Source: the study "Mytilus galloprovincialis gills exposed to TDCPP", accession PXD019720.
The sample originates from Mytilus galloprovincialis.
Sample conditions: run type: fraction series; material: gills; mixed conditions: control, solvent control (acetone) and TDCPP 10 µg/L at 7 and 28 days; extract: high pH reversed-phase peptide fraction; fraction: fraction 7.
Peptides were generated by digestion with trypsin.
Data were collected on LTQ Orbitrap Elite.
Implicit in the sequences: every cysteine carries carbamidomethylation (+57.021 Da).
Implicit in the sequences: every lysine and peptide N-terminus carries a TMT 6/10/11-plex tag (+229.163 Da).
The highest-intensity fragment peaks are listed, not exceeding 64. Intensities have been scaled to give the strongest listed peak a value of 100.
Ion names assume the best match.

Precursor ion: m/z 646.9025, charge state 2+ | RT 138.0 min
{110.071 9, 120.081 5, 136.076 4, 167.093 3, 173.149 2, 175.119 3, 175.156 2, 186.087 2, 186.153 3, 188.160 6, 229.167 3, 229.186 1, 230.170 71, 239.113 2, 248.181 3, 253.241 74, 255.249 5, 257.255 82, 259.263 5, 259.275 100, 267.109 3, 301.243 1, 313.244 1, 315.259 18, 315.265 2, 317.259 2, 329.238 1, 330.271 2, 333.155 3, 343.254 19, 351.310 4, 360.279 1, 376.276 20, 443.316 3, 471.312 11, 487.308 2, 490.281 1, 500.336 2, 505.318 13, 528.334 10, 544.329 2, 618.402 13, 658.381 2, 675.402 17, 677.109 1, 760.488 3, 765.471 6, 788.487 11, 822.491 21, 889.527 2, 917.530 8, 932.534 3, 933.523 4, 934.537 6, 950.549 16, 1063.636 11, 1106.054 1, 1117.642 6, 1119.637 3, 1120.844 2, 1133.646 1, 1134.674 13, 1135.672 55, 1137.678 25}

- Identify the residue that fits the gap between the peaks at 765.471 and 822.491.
  The gap is 57.020, which matches glycine (G), residue mass 57.021.

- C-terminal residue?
  Lysine [K].

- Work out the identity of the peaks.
  120.081: F immonium | 230.170: whole tag | 315.259: a1 | 333.155: internal-QGF | 343.254: b1 | 376.276: y1 | 443.316: a2 | 471.312: b2 | 487.308: y2-H2O | 500.336: a3 | 505.318: y2 | 528.334: b3 | 618.402: y3 | 658.381: b4-NH3 | 675.402: b4 | 760.488: a5 | 765.471: y4 | 788.487: b5 | 822.491: y5 | 889.527: a6 | 917.530: b6 | 932.534: y6-H2O | 933.523: y6-NH3 | 950.549: y6

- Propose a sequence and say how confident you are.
  #1 LQGFLEK - near certain

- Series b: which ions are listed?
  b1, b2, b3, b4, b5 and b6.

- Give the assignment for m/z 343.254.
  The annotation at m/z 343.254 is b1, which stands for the first residue (L), charge 1+.

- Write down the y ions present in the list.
  y1, y2, y3, y4, y5 and y6.